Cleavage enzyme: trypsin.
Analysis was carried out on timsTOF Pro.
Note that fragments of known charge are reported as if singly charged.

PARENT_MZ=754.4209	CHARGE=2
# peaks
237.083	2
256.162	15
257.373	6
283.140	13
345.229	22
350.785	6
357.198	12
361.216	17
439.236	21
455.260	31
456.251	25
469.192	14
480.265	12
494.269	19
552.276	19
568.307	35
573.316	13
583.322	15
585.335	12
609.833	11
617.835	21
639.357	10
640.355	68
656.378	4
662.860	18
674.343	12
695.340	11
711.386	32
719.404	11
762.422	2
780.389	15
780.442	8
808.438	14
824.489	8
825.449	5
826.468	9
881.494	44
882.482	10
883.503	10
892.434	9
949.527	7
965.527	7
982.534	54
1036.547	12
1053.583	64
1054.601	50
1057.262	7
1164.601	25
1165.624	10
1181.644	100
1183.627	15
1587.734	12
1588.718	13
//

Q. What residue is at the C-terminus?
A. That is arginine (R).

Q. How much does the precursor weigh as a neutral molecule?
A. 1506.827 Da = 2 × (m/z − 1.00728).

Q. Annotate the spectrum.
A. 1181.64: y12 | 640.36: y6 | 1053.58: y11 | 982.53: y10 | 881.49: y9 | 711.39: y7 | 455.26: b5 | 1164.60: y12-NH3 | 617.84: b14²⁺ | 361.22: y3 | 256.16: b3 | 1036.55: y11-NH3 | 480.27: y4-H2O | 824.49: y8 | 965.53: y10-NH3

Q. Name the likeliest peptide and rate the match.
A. LAAAQATGLAAAHSVR
Conf.: very strong

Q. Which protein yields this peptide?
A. Biogenesis of lysosome-related organelles complex 1 subunit 3 (Bloc1s3, Q5U5M8), residues 139 to 154.

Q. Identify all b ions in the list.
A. b3, b5 and b14.

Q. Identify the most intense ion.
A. The peak at m/z 1181.644 is assigned to y12, which represents the last 12 residues (QATGLAAAHSVR), charge 1+.